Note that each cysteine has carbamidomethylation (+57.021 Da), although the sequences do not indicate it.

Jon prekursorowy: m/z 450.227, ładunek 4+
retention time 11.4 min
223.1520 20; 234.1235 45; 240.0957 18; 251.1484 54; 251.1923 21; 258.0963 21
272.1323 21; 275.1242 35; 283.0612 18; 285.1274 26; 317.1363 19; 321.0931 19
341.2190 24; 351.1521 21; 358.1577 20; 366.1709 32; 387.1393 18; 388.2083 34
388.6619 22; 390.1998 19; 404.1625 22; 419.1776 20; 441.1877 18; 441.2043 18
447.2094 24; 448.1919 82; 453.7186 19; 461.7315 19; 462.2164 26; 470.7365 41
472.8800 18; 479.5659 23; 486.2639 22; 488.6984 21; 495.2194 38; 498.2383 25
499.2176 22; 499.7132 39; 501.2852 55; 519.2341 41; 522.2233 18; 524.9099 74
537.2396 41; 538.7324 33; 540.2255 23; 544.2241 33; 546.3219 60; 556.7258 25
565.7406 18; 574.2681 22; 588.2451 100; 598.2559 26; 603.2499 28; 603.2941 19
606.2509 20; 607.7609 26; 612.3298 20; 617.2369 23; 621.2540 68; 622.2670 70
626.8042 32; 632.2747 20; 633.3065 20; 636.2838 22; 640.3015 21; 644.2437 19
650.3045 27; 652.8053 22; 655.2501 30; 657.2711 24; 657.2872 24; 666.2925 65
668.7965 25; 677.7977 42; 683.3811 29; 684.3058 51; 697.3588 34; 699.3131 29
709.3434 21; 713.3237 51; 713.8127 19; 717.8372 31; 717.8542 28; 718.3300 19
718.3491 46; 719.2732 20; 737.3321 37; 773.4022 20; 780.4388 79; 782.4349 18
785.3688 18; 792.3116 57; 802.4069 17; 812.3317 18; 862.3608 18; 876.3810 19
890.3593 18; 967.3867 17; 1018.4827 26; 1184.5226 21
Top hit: IIHHLDECPHSQALK
Reliability: 0.98
PTMs: only the fixed ones; Formula: C78H124N24O23S; Calculated mass: 1796.8992 Da; Explained intensity: 18%; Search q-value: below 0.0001; Source protein: Anterior gradient protein 2 homolog (AGR2, O95994); Protein positions: 74-88; Protein's organism: Homo sapiens; Peptide ends: one end was not made by the enzyme; Order not shown by the fragments: I1-H3, D6-E7, Q12-K15
Peak assignments: y_5 (546.3219), y_6 (683.3811), y_7 (780.4388), y_8++ (470.7365), y_10 (1184.5226), y_12++ (717.8372), b_4 (501.2852), b_4++ (251.1484), b_8 (1018.4827), b_10++ (626.8042), b_11+++ (447.2094), y_8-H2O++ (461.7315), y_8-NH3++ (462.2164), y_11-H2O++ (640.3015), y_12-NH3++ (709.3434)

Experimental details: The sample was prepared from Homo sapiens. Proteomic and phosphoproteomic profiling of esophagogastric junction adenocarcinoma tumors and paired normal adjacent tissues from patients. The design supports tumor versus normal adjacent tissue comparisons and comparison of proteomic subtypes among tumors. Experimental condition: material: esophagogastric junction tissue. Protease used: trypsin. Instrument used: autoflex.